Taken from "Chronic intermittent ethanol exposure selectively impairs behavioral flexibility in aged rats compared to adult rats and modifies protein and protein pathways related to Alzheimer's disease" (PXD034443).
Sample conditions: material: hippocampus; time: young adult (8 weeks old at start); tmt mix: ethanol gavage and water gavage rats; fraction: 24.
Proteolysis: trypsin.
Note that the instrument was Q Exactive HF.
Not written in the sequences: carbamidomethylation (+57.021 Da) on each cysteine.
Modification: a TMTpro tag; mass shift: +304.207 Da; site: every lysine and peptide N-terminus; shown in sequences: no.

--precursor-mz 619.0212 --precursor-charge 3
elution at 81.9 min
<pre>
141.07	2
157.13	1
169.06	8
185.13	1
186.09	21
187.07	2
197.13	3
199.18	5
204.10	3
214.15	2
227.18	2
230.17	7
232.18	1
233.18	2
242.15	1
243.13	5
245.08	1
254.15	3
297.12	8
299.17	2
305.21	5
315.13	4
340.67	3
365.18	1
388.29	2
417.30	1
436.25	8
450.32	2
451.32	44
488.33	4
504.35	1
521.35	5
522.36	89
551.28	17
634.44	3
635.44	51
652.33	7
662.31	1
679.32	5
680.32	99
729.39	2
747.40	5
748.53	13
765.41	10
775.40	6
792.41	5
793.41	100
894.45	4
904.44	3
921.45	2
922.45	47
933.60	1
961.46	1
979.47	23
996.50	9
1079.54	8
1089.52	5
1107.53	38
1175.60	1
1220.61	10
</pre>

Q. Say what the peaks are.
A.
  451.32 y1
  522.36 y2
  635.44 y3
  748.53 y4
  933.60 y6
  436.25 b1
  551.28 b2
  680.32 b3
  793.41 b4
  922.45 b5
  979.47 b6
  1107.53 b7
  1220.61 b8
  504.35 y2-H2O
  662.31 b3-H2O
  775.40 b4-H2O
  904.44 b5-H2O
  961.46 b6-H2O
  1089.52 b7-H2O
  652.33 a3
  765.41 a4
  894.45 a5
  1079.54 a7
  157.13 internal-LA-CO
  169.06 internal-EG-H2O
  185.13 internal-LA
  186.09 internal-GQ
  187.07 internal-EG
  199.18 internal-LL-CO
  214.15 internal-QL-CO
  227.18 internal-LL
  242.15 internal-QL
  243.13 internal-EL
  245.08 internal-DE
  297.12 internal-EGQ-H2O
  299.17 internal-GQL
  315.13 internal-EGQ
  305.21 intact tag

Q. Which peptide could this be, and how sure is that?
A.
1. MDELEGQLLAK | 99%

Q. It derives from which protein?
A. Neuronal pentraxin receptor (Nptxr, O35764), residues 229 to 239.

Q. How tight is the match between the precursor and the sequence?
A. The deviation from the calculated m/z of 619.0212 is 0.0 ppm.

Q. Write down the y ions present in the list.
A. y1, y2, y3, y4 and y6.